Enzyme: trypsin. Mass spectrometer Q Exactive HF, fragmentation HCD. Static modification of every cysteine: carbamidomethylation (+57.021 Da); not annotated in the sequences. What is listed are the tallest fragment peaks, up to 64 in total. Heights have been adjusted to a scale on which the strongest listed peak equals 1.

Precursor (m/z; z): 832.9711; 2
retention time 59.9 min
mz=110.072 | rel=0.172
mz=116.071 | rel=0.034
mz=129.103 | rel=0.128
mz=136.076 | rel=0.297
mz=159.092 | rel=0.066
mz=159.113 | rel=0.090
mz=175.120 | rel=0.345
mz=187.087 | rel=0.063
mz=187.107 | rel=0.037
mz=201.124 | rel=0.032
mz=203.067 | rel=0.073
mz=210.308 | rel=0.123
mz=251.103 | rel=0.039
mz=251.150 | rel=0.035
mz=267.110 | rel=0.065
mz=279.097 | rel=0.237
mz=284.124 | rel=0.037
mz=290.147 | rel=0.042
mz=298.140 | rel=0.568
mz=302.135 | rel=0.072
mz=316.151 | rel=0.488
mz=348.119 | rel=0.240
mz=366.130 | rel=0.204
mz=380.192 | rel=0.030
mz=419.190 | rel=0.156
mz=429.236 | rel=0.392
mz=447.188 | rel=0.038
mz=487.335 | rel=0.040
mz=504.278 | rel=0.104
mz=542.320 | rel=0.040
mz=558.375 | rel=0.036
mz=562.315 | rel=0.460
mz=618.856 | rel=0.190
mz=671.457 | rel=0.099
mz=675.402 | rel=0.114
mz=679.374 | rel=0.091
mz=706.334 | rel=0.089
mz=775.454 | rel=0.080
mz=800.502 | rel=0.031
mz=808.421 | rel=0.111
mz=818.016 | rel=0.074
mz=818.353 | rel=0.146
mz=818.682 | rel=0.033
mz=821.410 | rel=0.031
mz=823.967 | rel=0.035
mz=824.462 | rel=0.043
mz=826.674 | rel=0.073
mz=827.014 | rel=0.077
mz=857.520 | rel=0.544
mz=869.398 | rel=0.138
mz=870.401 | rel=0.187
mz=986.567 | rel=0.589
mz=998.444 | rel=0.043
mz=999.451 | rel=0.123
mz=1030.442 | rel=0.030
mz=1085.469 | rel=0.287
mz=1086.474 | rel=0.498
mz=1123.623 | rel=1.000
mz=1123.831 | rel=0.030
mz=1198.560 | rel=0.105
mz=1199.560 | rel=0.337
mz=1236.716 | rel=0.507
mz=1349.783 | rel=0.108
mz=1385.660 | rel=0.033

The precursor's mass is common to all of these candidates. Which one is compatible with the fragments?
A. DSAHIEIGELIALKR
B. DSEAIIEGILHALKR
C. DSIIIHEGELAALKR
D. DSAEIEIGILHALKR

Best fit: C
Per candidate, the matched b and y ions number 4 for A, 4 for B, 20 for C and 4 for D.

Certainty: very strong, 99%
Annotation: 110.07 -> imm(H), 175.12 -> y1, 201.12 -> SI internal, 203.07 -> b2, 251.15 -> IH internal, 267.11 -> HE internal, 298.14 -> b3-H2O, 316.15 -> b3, 380.19 -> IHE internal, 429.24 -> b4, 487.34 -> y4, 542.32 -> b5, 558.38 -> y5, 562.32 -> y10^2, 618.86 -> y11^2, 671.46 -> y6, 675.40 -> y12^2, 679.37 -> b6, 775.45 -> y14^2, 800.50 -> y7, 808.42 -> b7, 823.97 -> prec-H2O^2, 824.46 -> prec-NH3^2, 857.52 -> y8, 986.57 -> y9, 1123.62 -> y10, 1236.72 -> y11, 1349.78 -> y12